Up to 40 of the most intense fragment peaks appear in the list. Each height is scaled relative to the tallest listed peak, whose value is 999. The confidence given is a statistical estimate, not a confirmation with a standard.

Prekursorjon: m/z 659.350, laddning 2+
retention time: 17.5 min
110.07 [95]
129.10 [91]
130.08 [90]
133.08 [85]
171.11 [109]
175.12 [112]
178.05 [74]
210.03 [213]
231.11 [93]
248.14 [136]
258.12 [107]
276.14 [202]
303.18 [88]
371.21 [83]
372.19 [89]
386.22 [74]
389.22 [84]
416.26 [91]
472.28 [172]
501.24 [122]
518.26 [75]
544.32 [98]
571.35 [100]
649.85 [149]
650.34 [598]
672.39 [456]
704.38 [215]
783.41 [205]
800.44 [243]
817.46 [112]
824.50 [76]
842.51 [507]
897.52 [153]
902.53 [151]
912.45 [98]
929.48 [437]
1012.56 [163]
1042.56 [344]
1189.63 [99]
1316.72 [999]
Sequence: QFIEQQQLQR (firm)
PTMs: none; Monoisotopic mass: 1316.6837 Da; Backbone bonds with an ion: 7 of 9; Order not fixed by the main ion series: Q9-R10
Fragment ions: 248.14 (a2), 258.12 (b2-H2O), 276.14 (b2), 303.18 (y2), 371.21 (b3-H2O), 372.19 (b3-NH3), 389.22 (b3), 416.26 (y3), 501.24 (b4-NH3), 518.26 (b4), 544.32 (y4), 650.34 (prec-H2O(2+)), 783.41 (y6-NH3), 800.44 (y6), 912.45 (y7-NH3), 929.48 (y7), 1042.56 (y8), 1189.63 (y9)

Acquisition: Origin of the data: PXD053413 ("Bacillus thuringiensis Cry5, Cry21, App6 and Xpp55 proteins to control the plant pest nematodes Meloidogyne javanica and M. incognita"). The sample was taken from Bacillus thuringiensis. Proteolysis was carried out with trypsin. The instrument in this experiment was TripleTOF 6600.